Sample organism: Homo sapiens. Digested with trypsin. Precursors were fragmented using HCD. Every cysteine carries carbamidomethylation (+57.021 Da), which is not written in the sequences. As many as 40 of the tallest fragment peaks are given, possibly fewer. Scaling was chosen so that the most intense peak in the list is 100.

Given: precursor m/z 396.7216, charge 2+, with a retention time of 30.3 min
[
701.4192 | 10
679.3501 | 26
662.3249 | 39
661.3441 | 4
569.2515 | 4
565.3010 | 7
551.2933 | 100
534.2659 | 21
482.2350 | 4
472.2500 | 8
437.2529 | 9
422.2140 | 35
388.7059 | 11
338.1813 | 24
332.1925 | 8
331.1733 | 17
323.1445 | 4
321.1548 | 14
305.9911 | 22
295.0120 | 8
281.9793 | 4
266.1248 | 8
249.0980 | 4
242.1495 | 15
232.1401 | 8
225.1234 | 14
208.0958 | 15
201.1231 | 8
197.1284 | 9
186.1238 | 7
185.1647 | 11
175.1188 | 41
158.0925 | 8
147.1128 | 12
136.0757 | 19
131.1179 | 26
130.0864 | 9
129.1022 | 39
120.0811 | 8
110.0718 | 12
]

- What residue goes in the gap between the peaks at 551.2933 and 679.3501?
  The match is glutamine (Q): gap 128.0568, residue mass 128.0586.

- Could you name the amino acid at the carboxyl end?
  The residue is arginine (R).

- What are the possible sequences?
  LQNVYR 0.99

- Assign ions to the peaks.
  136.08 imm. Y
158.09 y(1)-NH3
175.12 y(1)
225.12 b(2)-NH3
242.15 b(2)
321.15 y(2)-NH3
338.18 y(2)
437.25 y(3)
534.27 y(4)-NH3
551.29 y(4)
662.32 y(5)-NH3
679.35 y(5)

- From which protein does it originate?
  NEDD8-activating enzyme E1 regulatory subunit (NAE1, Q13564), residues 342 to 347.